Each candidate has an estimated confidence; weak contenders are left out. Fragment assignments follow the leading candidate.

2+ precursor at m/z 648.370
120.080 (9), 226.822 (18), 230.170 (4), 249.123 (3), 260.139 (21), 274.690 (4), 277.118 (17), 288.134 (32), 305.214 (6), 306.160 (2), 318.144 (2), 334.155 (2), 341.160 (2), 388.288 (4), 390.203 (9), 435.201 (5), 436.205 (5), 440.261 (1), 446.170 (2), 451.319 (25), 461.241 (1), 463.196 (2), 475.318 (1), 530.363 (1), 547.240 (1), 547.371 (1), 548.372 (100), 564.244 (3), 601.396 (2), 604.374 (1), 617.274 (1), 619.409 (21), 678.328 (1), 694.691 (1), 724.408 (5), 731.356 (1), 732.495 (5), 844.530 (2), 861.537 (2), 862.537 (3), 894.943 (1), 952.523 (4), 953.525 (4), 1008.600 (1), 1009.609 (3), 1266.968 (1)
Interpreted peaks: y1 +K[+304.2071] = 451.319, y2 +P = 548.372, y3 +A = 619.409, y4 +L = 732.495, y5 +E = 861.537, y6 +F = 1008.600, b2 +TW = 288.134, b3 +F = 435.201, b4 +E = 564.244, y2-H2O = 530.363, y3-H2O = 601.396, a2 = 260.139, int FE-CO = 249.123, int FE = 277.118, int WF-CO = 306.160, int WF = 334.155, int FEL = 390.203, int FELA = 461.241, int WFE = 463.196, immonium F = 120.080, tag ion = 305.214
Top hit: TWFELAPK[+304.2071]
Certainty: near certain
Other contenders: n/a
Mods: a TMTpro tag on K8; Elemental formula: C57[13C]7H95N11[15N]2O15; Theoretical neutral mass: 1294.7246 Da; Share of listed intensity explained: 78%; Bonds covered: 6 of 7; Measured neutral mass: 1294.725 Da

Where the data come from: The proteins underwent trypsin digestion. Instrument = Orbitrap Fusion Lumos.